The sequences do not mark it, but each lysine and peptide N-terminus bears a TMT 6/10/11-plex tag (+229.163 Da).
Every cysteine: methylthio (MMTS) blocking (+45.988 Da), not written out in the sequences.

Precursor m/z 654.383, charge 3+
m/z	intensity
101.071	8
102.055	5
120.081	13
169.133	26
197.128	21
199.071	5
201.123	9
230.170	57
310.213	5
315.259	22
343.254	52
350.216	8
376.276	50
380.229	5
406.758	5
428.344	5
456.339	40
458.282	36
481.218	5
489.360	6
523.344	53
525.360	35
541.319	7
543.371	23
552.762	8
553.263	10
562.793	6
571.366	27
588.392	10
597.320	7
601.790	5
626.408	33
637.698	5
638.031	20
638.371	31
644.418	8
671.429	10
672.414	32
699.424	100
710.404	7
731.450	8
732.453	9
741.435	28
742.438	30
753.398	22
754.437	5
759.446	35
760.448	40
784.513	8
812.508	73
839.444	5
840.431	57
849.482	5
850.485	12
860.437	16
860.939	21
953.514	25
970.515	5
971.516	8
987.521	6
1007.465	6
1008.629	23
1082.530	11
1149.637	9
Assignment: LDIQLPVISDDFK
Reliability: 99%
Also possible: none
Modified residues: only the fixed ones
Share of listed intensity explained: 59%
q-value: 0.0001
Source protein: Tripartite motif-containing protein 72 (Trim72, Q1XH17)
Neutral mass: 1960.127 Da
Peak identities: y1 376.28, y2 523.34, y3 638.37, y4 753.40, y5 840.43, y6 953.51, y8 1149.64, b1 343.25, b2 458.28, b3 571.37, b4 699.42, b5 812.51, b7 1008.63, a1 315.26, a3 543.37, a4 671.43, a5 784.51, internal PV-CO 169.13, internal PV 197.13, internal IS 201.12, internal LPV 310.21, Q immonium 101.07, F immonium 120.08, intact tag 230.17

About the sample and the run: Sample from Mus musculus. Sample conditions: strain: C57BL/6J; material: quadriceps muscle; extract: TiO2 phosphopeptide enrichment (acetyl-lysine flow-through); sex: male; mixed groups: young, aged, aged + Corylin, pooled reference. For digestion, trypsin was used. Data were collected on Orbitrap Fusion Lumos.